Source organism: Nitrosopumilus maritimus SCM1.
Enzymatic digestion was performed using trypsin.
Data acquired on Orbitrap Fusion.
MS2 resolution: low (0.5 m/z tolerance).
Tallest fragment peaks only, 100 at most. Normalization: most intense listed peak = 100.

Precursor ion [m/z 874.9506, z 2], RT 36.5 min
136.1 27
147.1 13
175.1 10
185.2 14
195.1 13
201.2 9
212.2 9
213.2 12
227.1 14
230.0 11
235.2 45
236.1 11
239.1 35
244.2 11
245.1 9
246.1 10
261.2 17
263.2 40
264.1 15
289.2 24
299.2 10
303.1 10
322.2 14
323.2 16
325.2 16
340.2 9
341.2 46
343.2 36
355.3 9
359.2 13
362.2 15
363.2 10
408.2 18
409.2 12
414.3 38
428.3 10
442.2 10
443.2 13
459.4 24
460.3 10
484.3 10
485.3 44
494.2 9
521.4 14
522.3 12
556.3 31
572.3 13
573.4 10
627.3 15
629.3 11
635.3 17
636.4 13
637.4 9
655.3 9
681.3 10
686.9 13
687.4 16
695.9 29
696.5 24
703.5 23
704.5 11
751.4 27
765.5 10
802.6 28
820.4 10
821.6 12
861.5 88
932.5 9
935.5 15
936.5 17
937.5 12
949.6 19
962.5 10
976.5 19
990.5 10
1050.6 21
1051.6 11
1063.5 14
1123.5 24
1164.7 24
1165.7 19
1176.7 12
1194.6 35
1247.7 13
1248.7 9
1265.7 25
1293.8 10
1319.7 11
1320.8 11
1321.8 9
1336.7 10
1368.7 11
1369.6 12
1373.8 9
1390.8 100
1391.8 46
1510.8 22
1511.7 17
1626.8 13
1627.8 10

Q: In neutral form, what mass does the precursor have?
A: 1747.887 Da, where the mass equals 2 times (m/z − 1.00728).

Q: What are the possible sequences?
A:
* ETQPENTFVMIGIAAK - secure, 99%

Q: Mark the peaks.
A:
y13: 1390.8
b3-H2O: 341.2
y13 13C: 1391.8
y13++: 695.9
y8: 802.6
y5: 459.4
y11: 1164.7
y3: 289.2
y7: 703.5
y10: 1050.6
y11 13C: 1165.7
y9: 949.6
y1: 147.1
y6: 572.3
b3: 359.2
b2-H2O: 213.2
y7 13C: 704.5
a12: 1319.7
y10 13C: 1051.6
y12: 1293.8
b6-H2O: 681.3
y5 13C: 460.3
a4: 428.3
y13-NH3: 1373.8
y2-NH3: 201.2

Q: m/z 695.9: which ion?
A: Ion y13++ is the peak at m/z 695.9: the last 13 residues (PENTFVMIGIAAK), charge 2+.

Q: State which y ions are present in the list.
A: y1, y3, y5, y6, y7, y8, y9, y10, y11, y12 and y13.

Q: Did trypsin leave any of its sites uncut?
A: It has none.